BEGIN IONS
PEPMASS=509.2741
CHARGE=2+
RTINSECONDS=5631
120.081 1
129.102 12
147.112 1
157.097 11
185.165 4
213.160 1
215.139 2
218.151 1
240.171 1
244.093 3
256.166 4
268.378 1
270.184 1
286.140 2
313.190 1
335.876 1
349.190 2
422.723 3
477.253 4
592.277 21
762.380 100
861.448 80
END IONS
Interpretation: (carb)-IVGLDQMAK - probable, 85% or something unlisted - unlikely, 15%
Modified residues: carbamylation on the N-terminus
Elemental formula: C43H76N12O14S
Monoisotopic mass: 1016.5325 Da
Bond coverage: 8 of 8
Taxon: Homo sapiens
Measured neutral mass: 1016.534 Da
Order taken from the database: none
Peaks accounted for: 147.112 [y(1)]; 218.151 [y(2)]; 349.190 [y(3)]; 477.253 [y(4)]; 592.277 [y(5)]; 762.380 [y(7)]; 861.448 [y(8)]; 157.097 [b(1)]; 256.166 [b(2)]; 313.190 [b(3)]; 129.102 [a(1)]; 244.093 [internal-DQ]; 270.184 [internal-VGL]; 286.140 [internal-GLD]

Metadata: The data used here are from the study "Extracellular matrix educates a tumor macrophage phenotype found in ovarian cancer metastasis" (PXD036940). The sample under study is from Homo sapiens. Experimental condition: clinical group: ovarian cancer metastasis; extract: ECM enrichment, urea solubilization, trypsin digest. Enzyme: trypsin. Analysis was carried out on Q Exactive.